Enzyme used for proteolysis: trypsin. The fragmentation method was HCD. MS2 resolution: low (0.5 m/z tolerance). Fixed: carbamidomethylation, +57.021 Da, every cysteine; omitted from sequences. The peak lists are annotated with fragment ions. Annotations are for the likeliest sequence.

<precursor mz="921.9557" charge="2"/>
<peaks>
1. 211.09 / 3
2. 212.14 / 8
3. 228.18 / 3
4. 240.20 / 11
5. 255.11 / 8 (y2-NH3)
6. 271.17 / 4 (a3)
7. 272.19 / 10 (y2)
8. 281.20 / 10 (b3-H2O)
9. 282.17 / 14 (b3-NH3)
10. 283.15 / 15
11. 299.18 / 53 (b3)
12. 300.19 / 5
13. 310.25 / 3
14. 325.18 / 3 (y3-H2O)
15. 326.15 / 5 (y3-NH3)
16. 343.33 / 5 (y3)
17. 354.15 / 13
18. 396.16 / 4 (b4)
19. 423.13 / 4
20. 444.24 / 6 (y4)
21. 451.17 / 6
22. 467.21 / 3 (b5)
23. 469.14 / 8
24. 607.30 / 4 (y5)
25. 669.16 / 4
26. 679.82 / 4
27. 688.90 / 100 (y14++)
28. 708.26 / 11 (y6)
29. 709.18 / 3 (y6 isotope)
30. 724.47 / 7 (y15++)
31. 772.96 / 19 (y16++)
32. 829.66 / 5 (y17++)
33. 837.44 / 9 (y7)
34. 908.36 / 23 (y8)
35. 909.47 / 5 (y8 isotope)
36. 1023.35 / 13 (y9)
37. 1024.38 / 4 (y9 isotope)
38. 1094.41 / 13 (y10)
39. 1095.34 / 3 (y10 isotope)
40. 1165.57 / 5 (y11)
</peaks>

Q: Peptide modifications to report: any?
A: Nope.

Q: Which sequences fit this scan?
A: NALPAPGGAADAETYTAPR
Estimated confidence: 0.99